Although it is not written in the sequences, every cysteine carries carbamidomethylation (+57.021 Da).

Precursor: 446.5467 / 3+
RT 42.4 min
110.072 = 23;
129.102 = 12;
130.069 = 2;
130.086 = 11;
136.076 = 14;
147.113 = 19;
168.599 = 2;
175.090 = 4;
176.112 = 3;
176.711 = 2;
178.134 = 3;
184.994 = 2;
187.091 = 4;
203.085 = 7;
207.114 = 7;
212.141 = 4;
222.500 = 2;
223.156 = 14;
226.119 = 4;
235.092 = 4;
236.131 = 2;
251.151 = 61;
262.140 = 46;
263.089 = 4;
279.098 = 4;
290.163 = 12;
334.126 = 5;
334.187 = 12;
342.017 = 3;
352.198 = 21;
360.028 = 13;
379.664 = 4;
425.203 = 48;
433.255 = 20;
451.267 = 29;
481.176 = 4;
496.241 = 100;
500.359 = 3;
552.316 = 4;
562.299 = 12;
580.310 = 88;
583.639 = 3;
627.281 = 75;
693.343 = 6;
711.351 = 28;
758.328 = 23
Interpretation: HLTVQ[Deamidated]MMAYDK
Match confidence: 0.99
Monoisotopic mass: 1336.6155 Da
Intensity explained: 91%
Protein's organism: Homo sapiens
Order not shown by the fragments: H1-L2
Peak identities: y1 = 147.113, y2 = 262.140, y3 = 425.203, y4 = 496.241, y5 = 627.281, y6 = 758.328, y6 2+ = 379.664, b2 = 251.151, b3 = 352.198, b4 = 451.267, b5 = 580.310, b6 = 711.351, y1-H2O = 129.102, y1-NH3 = 130.086, b3-H2O = 334.187, b4-H2O = 433.255, b5-H2O = 562.299, b6-H2O = 693.343, a2 = 223.156, a5 = 552.316, MA-CO internal = 175.090, MA internal = 203.085, MM-CO internal = 235.092, MM internal = 263.089, YD internal = 279.098, MMA internal = 334.126, MAYD internal = 481.176, imm. H = 110.072, imm. Y = 136.076

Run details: The sample was prepared from Homo sapiens. Protease used: trypsin. Fragmented by HCD.